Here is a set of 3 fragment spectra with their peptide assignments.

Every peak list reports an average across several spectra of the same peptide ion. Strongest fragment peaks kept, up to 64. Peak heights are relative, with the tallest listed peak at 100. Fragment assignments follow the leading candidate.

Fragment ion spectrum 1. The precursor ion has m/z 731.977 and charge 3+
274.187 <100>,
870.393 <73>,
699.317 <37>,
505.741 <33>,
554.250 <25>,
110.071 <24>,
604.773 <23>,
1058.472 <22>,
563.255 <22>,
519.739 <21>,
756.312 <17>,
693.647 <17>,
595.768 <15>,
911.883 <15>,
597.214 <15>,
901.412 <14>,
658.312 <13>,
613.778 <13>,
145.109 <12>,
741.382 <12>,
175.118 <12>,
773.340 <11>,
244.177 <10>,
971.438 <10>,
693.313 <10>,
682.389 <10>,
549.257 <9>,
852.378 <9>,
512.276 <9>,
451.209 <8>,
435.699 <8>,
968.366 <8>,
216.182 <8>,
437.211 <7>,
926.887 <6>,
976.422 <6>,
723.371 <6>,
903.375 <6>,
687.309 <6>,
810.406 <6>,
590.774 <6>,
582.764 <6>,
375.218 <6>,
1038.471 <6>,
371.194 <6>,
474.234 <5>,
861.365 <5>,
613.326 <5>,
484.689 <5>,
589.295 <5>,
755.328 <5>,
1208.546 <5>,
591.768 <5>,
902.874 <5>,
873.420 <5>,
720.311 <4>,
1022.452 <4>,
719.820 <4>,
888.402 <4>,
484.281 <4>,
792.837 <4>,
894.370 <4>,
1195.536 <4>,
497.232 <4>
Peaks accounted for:
mz,ion
175.12,y1
274.19,y2
589.30,y5
968.37,y8
484.69,y8(2+)
244.18,b1
375.22,b2
512.28,b3
613.33,b4
741.38,b5
371.19,b5(2+)
901.41,b6
451.21,b6(2+)
1038.47,b7
519.74,b7(2+)
563.26,b8(2+)
613.78,b9(2+)
719.82,b11(2+)
658.31,y6-98
773.34,y7-98
870.39,y8-98
435.70,y8-98(2+)
971.44,y9-98
1058.47,y10-98
1195.54,y11-98
792.84,y14-98(2+)
861.37,y15-98(2+)
926.89,y16-98(2+)
723.37,b5-18
554.25,b8-18(2+)
1208.55,b9-18
604.77,b9-18(2+)
911.88,b15-98(2+)
216.18,a1
484.28,a3
873.42,a6
699.32,precursor-98(3+)
110.07,immonium H
145.11,tag ion
720.31,b11(2+) isotope
Suggested sequence: [iTRAQ4plex]-VMHTQC[Carbamidomethyl]HSTPDS[Phospho]AEDVR - 0.99
Explained intensity: 73%; Protein match: Alpha-2-HS-glycoprotein (Ahsg, P29699); Protein's organism: Mus musculus; Residues the ladder does not order: P10-D11, A13-D15

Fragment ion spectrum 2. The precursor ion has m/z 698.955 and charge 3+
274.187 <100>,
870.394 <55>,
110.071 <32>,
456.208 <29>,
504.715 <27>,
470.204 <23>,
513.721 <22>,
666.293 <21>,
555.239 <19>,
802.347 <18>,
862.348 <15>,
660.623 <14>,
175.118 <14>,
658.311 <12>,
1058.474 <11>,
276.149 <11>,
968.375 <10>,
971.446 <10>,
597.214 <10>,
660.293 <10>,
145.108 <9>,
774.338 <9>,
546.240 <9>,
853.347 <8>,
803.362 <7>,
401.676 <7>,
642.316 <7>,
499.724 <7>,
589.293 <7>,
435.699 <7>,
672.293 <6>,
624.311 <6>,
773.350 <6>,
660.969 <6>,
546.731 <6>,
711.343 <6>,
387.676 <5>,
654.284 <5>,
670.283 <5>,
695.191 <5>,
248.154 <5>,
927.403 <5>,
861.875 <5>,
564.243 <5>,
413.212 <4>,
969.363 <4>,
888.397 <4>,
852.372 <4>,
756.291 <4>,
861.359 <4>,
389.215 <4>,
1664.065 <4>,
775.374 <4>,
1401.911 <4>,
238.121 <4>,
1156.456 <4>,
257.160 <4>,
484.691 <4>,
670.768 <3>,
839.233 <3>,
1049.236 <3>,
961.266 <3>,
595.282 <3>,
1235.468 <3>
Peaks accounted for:
mz,ion
175.12,y1
274.19,y2
389.22,y3
589.29,y5
756.29,y6
968.38,y8
484.69,y8(2+)
1156.46,y10
276.15,b1
413.21,b2
642.32,b4
802.35,b5
401.68,b5(2+)
470.20,b6(2+)
513.72,b7(2+)
564.24,b8(2+)
670.28,b10(2+)
257.16,y2-17
658.31,y6-98
773.35,y7-98
870.39,y8-98
435.70,y8-98(2+)
971.45,y9-98
1058.47,y10-98
861.36,y15-98(2+)
624.31,b4-18
504.72,b7-18(2+)
555.24,b8-18(2+)
862.35,b14-98(2+)
248.15,a1
666.29,precursor-98(3+)
695.19,int. PDS[Phospho]AED
110.07,immonium H
145.11,tag ion
803.36,b5 isotope
861.88,y15-98(2+) isotope
969.36,y8 isotope
Suggested sequence: [iTRAQ4plex]-MHTQC[Carbamidomethyl]HSTPDS[Phospho]AEDVR - 0.99
Explained intensity: 74%; Protein match: Alpha-2-HS-glycoprotein (Ahsg, P29699); Protein's organism: Mus musculus; Residues the ladder does not order: T3-Q4, P9-D10, A12-E13

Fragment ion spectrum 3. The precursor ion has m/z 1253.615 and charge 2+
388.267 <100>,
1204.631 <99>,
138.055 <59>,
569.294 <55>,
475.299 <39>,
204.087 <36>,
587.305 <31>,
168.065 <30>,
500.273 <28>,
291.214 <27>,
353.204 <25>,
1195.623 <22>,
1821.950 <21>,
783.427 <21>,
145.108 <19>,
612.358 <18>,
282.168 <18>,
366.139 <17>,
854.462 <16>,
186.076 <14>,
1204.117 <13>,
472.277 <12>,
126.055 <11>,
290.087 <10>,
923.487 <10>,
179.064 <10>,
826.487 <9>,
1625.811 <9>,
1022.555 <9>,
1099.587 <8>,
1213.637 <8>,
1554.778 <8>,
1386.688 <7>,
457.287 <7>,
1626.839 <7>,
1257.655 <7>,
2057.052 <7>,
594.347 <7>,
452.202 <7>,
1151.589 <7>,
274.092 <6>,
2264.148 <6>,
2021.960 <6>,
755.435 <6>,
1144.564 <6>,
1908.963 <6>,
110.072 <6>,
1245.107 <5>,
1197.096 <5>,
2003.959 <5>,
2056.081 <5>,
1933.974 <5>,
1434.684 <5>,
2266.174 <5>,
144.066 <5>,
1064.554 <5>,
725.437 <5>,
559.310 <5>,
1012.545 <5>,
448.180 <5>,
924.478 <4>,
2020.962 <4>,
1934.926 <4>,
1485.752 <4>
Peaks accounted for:
mz,ion
291.21,y1
388.27,y2
475.30,y3
612.36,y4
725.44,y5
826.49,y6
1012.55,y8
1099.59,y9
1257.66,y11
1386.69,y12
1485.75,y13
282.17,b1
353.20,b2
500.27,b3
587.31,b4
783.43,b6
854.46,b7
457.29,y3-18
594.35,y4-18
1554.78,y14-98
1625.81,y15-98
1821.95,y17-98
1908.96,y18-98
569.29,b4-18
923.49,b8-98
1022.56,b9-98
1151.59,b10-98
472.28,a3
559.31,a4
755.44,a6
1204.63,precursor-98(2+)
1245.11,precursor-17(2+)
110.07,immonium H
145.11,tag ion
924.48,b8-98 isotope
1626.84,y15-98 isotope
Suggested sequence: [iTRAQ4plex]-HAFSPVAS[Phospho]VESASGETLHSPK[iTRAQ4plex] - 0.99
Explained intensity: 68%; Protein match: Alpha-2-HS-glycoprotein (Ahsg, P29699); Protein's organism: Mus musculus; Residues the ladder does not order: P5-V6, S11-A12, G14-E15

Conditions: organism=Mus musculus. Dissociation method: HCD.